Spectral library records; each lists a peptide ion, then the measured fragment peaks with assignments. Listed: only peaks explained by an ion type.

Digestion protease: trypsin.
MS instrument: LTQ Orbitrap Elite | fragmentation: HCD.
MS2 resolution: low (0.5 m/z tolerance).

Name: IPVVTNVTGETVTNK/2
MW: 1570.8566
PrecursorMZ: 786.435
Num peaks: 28
147.12 259 y1
211.11 590 b2
261.11 190 y2
282.15 103 a3
310.18 565 b3
362.17 292 y3
374.86 105 y7^2
381.29 329 a4
409.31 229 b4
562.31 147 y5
695.50 172 a7
730.11 732 y14^2
748.44 317 y7
777.72 165 prec-18^2
832.41 123 y8-17
849.45 564 y8
850.46 215 y8 iso1
948.49 266 y9
949.49 103 y9 iso1
1062.64 449 y10
1063.64 113 y10 iso1
1163.70 999 y11
1164.76 382 y11 iso1
1245.67 130 y12-17
1262.69 502 y12
1263.60 313 y12 iso1
1361.87 394 y13
1362.85 183 y13 iso1
Probability: 99%